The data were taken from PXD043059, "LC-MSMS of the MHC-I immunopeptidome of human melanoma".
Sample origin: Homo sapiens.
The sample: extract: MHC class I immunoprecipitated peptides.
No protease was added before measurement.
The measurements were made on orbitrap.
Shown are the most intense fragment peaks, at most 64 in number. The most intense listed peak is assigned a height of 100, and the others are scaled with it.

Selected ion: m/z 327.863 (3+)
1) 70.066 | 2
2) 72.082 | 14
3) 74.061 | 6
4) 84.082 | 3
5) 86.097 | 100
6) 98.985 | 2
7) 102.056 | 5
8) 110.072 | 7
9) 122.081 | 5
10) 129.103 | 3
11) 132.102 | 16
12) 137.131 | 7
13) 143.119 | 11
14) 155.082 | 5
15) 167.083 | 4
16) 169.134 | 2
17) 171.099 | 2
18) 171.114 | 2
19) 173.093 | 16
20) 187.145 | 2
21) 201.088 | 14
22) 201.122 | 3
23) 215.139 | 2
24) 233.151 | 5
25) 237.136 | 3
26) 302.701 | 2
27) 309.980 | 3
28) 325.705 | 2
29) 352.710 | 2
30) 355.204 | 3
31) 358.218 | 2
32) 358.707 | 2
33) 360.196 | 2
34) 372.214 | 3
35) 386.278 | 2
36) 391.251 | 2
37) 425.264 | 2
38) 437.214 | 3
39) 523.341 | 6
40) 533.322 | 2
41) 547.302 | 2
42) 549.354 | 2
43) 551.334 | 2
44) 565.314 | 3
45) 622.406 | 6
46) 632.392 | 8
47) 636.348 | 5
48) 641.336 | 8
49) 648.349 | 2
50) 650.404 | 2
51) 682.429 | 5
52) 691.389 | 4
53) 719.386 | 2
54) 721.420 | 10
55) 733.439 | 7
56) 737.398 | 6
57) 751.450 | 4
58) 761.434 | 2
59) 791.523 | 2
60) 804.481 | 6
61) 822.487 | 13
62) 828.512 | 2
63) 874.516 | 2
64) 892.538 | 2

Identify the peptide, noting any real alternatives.
1. AEVHKAITI 99%

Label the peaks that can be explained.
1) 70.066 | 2 n/a
2) 72.082 | 14 imm(V)
3) 74.061 | 6 imm(T)
4) 84.082 | 3 imm(K-NH3)
5) 86.097 | 100 imm(L/I)
6) 98.985 | 2 n/a
7) 102.056 | 5 imm(E)
8) 110.072 | 7 imm(H)
9) 122.081 | 5 n/a
10) 129.103 | 3 n/a
11) 132.102 | 16 y1
12) 137.131 | 7 n/a
13) 143.119 | 11 n/a
14) 155.082 | 5 n/a
15) 167.083 | 4 n/a
16) 169.134 | 2 n/a
17) 171.099 | 2 n/a
18) 171.114 | 2 n/a
19) 173.093 | 16 a2
20) 187.145 | 2 n/a
21) 201.088 | 14 b2
22) 201.122 | 3 n/a
23) 215.139 | 2 y2-H2O
24) 233.151 | 5 y2
25) 237.136 | 3 internal-VH
26) 302.701 | 2 n/a
27) 309.980 | 3 n/a
28) 325.705 | 2 n/a
29) 352.710 | 2 n/a
30) 355.204 | 3 n/a
31) 358.218 | 2 n/a
32) 358.707 | 2 n/a
33) 360.196 | 2 n/a
34) 372.214 | 3 n/a
35) 386.278 | 2 n/a
36) 391.251 | 2 y7++
37) 425.264 | 2 n/a
38) 437.214 | 3 b4
39) 523.341 | 6 n/a
40) 533.322 | 2 n/a
41) 547.302 | 2 b5-H2O
42) 549.354 | 2 n/a
43) 551.334 | 2 n/a
44) 565.314 | 3 b5
45) 622.406 | 6 n/a
46) 632.392 | 8 n/a
47) 636.348 | 5 b6
48) 641.336 | 8 n/a
49) 648.349 | 2 n/a
50) 650.404 | 2 n/a
51) 682.429 | 5 y6
52) 691.389 | 4 n/a
53) 719.386 | 2 n/a
54) 721.420 | 10 n/a
55) 733.439 | 7 n/a
56) 737.398 | 6 n/a
57) 751.450 | 4 n/a
58) 761.434 | 2 n/a
59) 791.523 | 2 n/a
60) 804.481 | 6 n/a
61) 822.487 | 13 n/a
62) 828.512 | 2 n/a
63) 874.516 | 2 n/a
64) 892.538 | 2 y8-H2O